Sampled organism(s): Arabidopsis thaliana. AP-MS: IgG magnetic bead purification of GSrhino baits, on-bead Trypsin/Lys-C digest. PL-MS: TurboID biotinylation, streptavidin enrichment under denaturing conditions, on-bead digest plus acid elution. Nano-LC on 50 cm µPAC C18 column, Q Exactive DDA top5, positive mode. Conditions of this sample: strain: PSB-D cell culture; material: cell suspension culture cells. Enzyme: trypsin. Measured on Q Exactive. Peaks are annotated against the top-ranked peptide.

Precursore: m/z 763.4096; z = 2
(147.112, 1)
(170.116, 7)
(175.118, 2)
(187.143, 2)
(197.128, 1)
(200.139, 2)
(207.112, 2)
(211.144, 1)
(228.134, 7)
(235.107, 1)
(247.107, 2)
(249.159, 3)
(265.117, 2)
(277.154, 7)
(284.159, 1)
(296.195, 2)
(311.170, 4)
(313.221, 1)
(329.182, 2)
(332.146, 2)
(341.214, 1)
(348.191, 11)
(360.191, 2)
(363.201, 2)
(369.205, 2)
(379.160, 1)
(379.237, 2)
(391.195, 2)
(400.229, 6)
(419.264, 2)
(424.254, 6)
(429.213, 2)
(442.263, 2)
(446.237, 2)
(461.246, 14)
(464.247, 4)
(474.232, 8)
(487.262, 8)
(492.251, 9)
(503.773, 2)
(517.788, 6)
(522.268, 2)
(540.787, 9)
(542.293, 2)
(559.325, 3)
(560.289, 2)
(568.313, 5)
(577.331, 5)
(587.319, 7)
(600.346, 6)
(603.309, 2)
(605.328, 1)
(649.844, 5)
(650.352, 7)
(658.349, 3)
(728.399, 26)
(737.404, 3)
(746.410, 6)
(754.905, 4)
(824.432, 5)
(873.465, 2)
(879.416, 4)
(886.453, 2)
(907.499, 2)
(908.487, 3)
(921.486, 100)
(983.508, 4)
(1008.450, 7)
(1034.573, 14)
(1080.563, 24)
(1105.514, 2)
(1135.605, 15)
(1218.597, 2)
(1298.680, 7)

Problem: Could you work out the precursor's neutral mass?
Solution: 1524.805 Da. Working: subtract the proton mass 1.00728 from the m/z, then multiply by 2.

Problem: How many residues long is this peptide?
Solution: The peptide has 15 residues.

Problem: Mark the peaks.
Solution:
ion	m/z
y1 +R	175.118
y4 +PGA	400.229
y5 +S	487.262
y6 +L	600.346
y7 +H	737.404
y7 2+	369.205
y8 +S	824.432
y9 +P	921.486
y9 2+	461.246
y10 +L	1034.573
y10 2+	517.788
y11 +T	1135.605
y11 2+	568.313
y12 +Y	1298.680
y12 2+	649.844
b3 +GGI	228.134
b4 +Y	391.195
b6 +TL	605.328
b5-H2O	474.232
b6-H2O	587.319
a3	200.139
a4	363.201
a6	577.331
int. LP	211.144
int. YT-H2O	247.107
int. IY-CO	249.159
int. YT	265.117
int. IY	277.154
int. PSHLS	522.268

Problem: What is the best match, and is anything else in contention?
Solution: GGIYTLPSHLSPGAR (firm)

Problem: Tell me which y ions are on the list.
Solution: y1, y4, y5, y6, y7, y8, y9, y10, y11 and y12.

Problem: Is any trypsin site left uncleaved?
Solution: None present.